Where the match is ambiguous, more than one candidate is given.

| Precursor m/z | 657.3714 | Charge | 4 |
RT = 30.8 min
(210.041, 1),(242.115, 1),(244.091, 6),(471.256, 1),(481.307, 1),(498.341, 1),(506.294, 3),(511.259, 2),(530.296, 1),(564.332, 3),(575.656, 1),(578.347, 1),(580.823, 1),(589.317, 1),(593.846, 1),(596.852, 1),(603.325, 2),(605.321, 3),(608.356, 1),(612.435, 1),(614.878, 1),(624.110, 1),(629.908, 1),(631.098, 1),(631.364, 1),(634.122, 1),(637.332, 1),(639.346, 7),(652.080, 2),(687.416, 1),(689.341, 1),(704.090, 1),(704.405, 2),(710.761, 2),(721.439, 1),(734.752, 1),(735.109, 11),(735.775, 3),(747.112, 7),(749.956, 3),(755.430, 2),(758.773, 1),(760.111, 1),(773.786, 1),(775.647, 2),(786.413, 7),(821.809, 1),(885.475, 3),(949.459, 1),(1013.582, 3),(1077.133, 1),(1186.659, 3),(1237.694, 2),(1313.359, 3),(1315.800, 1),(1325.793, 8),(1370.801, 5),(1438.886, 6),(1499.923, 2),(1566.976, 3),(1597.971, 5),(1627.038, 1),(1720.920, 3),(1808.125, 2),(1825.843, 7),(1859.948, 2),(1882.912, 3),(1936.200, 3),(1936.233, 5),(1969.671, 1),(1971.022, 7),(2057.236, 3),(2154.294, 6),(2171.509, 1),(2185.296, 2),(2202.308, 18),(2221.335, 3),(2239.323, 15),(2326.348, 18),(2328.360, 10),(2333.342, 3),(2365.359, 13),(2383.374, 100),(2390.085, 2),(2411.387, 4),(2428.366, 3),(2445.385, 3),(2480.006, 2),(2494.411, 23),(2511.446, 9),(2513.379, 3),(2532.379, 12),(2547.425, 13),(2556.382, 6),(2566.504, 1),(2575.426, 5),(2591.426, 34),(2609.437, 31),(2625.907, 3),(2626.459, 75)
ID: DQGSSSEKIQKLKIAKVFKNSKY
Confidence: 0.99
Mods: none
Elemental formula: C117H196N32O36
Error: +2.8 ppm
Cleavages seen: 15 of 22
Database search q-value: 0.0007
Precursor neutral mass: 2625.456 Da
Residues whose order the peaks leave open: S5-E7, I9-Q10, K13-A15, N20-K22
Identified fragments:
511.259: y4
639.346: y5
786.413: y6
885.475: y7
1013.582: y8
1325.793: y11
1438.886: y12
1566.976: y13
1808.125: y15
1936.200: y16
2239.323: y19
747.112: y19^3
2326.348: y20
2383.374: y21
2511.446: y22
244.091: b2
2445.385: b22
2221.335: y19-H2O
2365.359: y21-H2O
2494.411: y22-NH3
2428.366: b22-NH3
2626.459: precursor
498.341: int KIQK

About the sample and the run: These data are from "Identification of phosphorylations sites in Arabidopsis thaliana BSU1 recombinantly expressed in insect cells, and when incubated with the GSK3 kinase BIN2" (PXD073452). Sample: Arabidopsis thaliana. The study maps in vitro phosphorylation sites of the Arabidopsis phosphatase BSU1 (Kelch domain, phosphatase domain and full-length protein) expressed in baculovirus-infected insect cells. The proteins were analysed alone (control) or after incubation with the GSK3 kinase BIN2 expressed in E. coli, with ATP and MgCl2. Recombinant proteins run on SDS-PAGE, Coomassie-stained bands excised and digested with trypsin or chymotrypsin; nano-LC C18 reversed-phase separation with data-dependent MS/MS on a timsTOF Pro (PASEF) or Orbitrap Fusion (HCD, ion trap MS2). Enzymatic digestion was performed using chymotrypsin.